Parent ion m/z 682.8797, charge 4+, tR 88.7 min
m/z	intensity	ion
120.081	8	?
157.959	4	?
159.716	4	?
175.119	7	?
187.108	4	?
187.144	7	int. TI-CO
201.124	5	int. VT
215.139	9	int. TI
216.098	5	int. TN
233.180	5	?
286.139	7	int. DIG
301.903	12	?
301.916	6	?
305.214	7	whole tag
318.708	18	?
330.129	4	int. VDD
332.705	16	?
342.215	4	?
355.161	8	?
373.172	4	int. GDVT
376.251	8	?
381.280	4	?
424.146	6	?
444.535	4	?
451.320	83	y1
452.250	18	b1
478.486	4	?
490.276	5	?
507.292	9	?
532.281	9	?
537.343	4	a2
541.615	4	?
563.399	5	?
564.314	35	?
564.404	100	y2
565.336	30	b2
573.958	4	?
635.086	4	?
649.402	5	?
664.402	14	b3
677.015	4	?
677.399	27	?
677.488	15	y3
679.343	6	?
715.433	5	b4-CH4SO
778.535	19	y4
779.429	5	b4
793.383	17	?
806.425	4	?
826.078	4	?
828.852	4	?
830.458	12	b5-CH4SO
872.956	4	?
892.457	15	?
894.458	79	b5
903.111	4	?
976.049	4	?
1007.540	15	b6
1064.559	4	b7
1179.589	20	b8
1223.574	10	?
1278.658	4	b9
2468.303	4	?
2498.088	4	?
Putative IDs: {"[TMTpro]-M[Oxidation]LVDDIGDVTITNDGATILK[TMTpro]": 0.99}
Molecular formula: C106[13C]14H204N24[15N]4O40S; Precursor mass error: +1.3 ppm; Matched intensity: 61%; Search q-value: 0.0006; Neutral mass: 2727.490 Da; Order not shown by the fragments: T10-A16

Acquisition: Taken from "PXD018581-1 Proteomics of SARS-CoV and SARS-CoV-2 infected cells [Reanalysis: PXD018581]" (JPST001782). H1299 cells infected with SARS-CoV or SARS-CoV-2 or uninfected; TMT-labelled proteome and phosphopeptide-enriched samples analysed on a Q Exactive HF-X; reanalysed with MaxQuant. Sample details: organism: Homo sapiens; strain: H1299; material: cells. Digestion of the proteins employed trypsin. Tandem mass spectra were obtained on Q Exactive HF-X.